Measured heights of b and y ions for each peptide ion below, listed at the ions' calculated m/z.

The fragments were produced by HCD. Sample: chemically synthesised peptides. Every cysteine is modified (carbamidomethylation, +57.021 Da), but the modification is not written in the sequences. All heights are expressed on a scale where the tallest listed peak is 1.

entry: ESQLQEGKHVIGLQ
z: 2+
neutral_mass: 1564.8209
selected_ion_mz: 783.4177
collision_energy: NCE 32
mzs: [147.076,345.140,260.160,851.510,980.552,519.254,1108.611,666.393,1136.569,430.266,568.788,317.182,653.841,1249.654,1221.695,458.225,710.383,611.351,586.283,625.330,1306.675,1419.759,675.380,718.896,217.082,529.334,715.326]
intensities: [1.00,0.44,0.28,0.28,0.28,0.27,0.26,0.24,0.24,0.23,0.23,0.22,0.20,0.19,0.17,0.16,0.12,0.11,0.08,0.08,0.07,0.07,0.06,0.06,0.05,0.05,0.05]
assignment: ["y1","b3","y2","y8","y9","b9²⁺","y10","y6","b10","y4","b10²⁺","y3","b12²⁺","b11","y11","b4","b13²⁺","y11²⁺","b5","b11²⁺","b12","b13","y12²⁺","y13²⁺","b2","y5","b6"]

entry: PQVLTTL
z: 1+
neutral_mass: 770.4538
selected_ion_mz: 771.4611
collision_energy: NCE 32
mzs: [325.187,226.119,438.271,539.319,233.150,334.197,640.366,546.350]
intensities: [1.00,0.96,0.26,0.06,0.04,0.03,0.02,0.01]
assignment: ["b3","b2","b4","b5","y2","y3","b6","y5"]

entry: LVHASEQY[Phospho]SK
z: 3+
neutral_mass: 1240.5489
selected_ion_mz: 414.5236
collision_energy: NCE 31
mzs: [477.174,234.145,350.219,515.206,508.288,147.113,421.256,892.345,605.233,637.330,821.308,319.169,765.389,564.740,213.160,734.276]
intensities: [1.00,0.49,0.42,0.26,0.24,0.23,0.22,0.17,0.15,0.14,0.08,0.07,0.07,0.06,0.02,0.02]
assignment: ["y3","y2","b3","y8²⁺","b5","y1","b4","y7","y4","b6","y6","b6²⁺","b7","y9²⁺","b2","y5"]

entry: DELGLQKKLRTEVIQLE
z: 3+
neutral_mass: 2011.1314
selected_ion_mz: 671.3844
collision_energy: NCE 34
mzs: [876.504,812.475,148.060,755.933,261.145,245.077,706.399,415.182,933.046,358.161,742.943,799.485,528.266,389.203,591.354,656.325,827.996,884.538,912.515,641.878]
intensities: [1.00,0.83,0.81,0.74,0.61,0.34,0.27,0.15,0.14,0.06,0.06,0.06,0.05,0.03,0.02,0.02,0.02,0.02,0.02,0.01]
assignment: ["b15²⁺","b14²⁺","y1","b13²⁺","y2","b2","b12²⁺","b4","b16²⁺","b3","y12²⁺","y13²⁺","b5","y3","b10²⁺","b6","y14²⁺","y15²⁺","b8","b11²⁺"]

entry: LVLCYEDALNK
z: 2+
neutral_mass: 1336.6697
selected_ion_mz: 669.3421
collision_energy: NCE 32
mzs: [213.160,1125.525,852.410,1012.440,689.346,261.156,445.277,506.724,560.304,374.240,563.266,326.244,1224.593,147.113,486.274,964.444]
intensities: [1.00,0.95,0.86,0.77,0.28,0.25,0.23,0.22,0.21,0.14,0.13,0.11,0.07,0.05,0.03,0.02]
assignment: ["b2","y9","y7","y8","y6","y2","y4","y8²⁺","y5","y3","y9²⁺","b3","y10","y1","b4","b8"]

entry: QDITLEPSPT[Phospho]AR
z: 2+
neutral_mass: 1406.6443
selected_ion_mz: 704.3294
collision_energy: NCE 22
mzs: [708.308,700.351,1051.482,837.350,950.434,357.177,244.093,458.225,571.309,524.223,1164.566,175.119,246.156,611.255,884.436]
intensities: [1.00,0.32,0.18,0.17,0.14,0.13,0.11,0.11,0.10,0.05,0.05,0.03,0.03,0.02,0.02]
assignment: ["y6","b6","y9","y7","y8","b3","b2","b4","b5","y4","y10","y1","y2","y5","b8"]

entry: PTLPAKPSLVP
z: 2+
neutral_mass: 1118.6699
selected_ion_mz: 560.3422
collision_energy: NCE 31
mzs: [116.071,1004.614,199.108,808.493,905.545,312.192,921.577,215.139,608.377,453.276]
intensities: [1.00,0.46,0.37,0.35,0.34,0.22,0.14,0.13,0.11,0.10]
assignment: ["y1","b10","b2","y8","b9","b3","y9","y2","b6","b9²⁺"]

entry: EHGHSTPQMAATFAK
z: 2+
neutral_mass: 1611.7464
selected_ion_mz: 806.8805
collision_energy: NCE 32
mzs: [964.492,267.109,1152.572,218.150,365.218,324.130,1065.540,466.266,538.733,147.113,742.359,1346.652,461.189,503.214,537.303,673.830,437.694,574.251,649.269,1289.631,548.221,608.340,645.319,739.381,624.775,874.380,1147.495,1005.421,1076.458,1248.543,1466.648,867.439,1395.611]
intensities: [1.00,0.70,0.61,0.52,0.42,0.40,0.38,0.37,0.37,0.36,0.34,0.33,0.31,0.31,0.28,0.26,0.22,0.22,0.22,0.19,0.18,0.17,0.17,0.16,0.13,0.12,0.12,0.11,0.11,0.06,0.06,0.04,0.04]
assignment: ["y9","b2","y11","y2","y3","b3","y10","y4","b10²⁺","y1","y14²⁺","y13","b4","b9²⁺","y5","y13²⁺","b8²⁺","b11²⁺","b6","y12","b5","y6","y12²⁺","y7","b12²⁺","b8","b11","b9","b10","b12","b14","y8","b13"]